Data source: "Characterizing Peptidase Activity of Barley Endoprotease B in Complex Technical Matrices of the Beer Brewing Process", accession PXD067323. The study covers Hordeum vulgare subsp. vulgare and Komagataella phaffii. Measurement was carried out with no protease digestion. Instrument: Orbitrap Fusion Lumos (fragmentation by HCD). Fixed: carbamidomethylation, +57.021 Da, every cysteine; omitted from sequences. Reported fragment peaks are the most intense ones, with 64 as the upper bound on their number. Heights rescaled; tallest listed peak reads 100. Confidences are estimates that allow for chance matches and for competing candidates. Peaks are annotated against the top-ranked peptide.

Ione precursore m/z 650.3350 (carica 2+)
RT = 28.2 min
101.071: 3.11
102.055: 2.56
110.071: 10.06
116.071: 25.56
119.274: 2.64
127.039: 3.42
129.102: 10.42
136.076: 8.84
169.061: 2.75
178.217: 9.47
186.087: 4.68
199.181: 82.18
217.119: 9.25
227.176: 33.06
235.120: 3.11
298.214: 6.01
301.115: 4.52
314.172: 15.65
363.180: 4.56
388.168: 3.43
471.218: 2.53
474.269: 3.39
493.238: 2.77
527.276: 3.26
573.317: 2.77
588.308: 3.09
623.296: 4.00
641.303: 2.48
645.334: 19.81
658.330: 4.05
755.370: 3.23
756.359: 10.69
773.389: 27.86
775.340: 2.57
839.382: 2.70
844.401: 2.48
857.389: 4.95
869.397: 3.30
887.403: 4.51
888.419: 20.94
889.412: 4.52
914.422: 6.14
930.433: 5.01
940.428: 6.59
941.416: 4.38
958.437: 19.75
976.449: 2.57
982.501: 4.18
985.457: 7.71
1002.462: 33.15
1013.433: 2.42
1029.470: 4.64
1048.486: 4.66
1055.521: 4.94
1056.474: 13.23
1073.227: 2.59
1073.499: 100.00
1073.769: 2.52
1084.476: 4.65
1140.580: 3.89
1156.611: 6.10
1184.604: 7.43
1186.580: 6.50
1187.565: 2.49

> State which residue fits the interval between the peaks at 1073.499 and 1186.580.
gap=113.081; residue=leucine or isoleucine (L/I); residue mass=113.084

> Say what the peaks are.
{"101.071": "immonium Q", "116.071": "y1", "186.087": "internal AN", "199.181": "a2", "217.119": "y2", "227.176": "b2", "298.214": "b3", "301.115": "internal AND", "474.269": "y4", "588.308": "y5", "645.334": "y6", "756.359": "y7-NH3", "773.389": "y7", "888.419": "y8", "982.501": "b9", "1002.462": "y9", "1056.474": "y10-NH3", "1073.499": "y10", "1156.611": "a11", "1184.604": "b11", "1186.580": "y11"}

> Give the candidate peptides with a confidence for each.
IIANDQGNRTTP - 0.99

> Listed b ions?
b2, b3, b9 and b11.

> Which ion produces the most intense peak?
The peak at m/z 1073.499 belongs to y10, i.e. the last 10 residues (ANDQGNRTTP), charge 1+.

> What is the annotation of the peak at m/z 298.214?
The ion b3 gives the peak at m/z 298.214; it corresponds to the first 3 residues (IIA), charge 1+.

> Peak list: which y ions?
y1, y2, y4, y5, y6, y7, y8, y9, y10 and y11.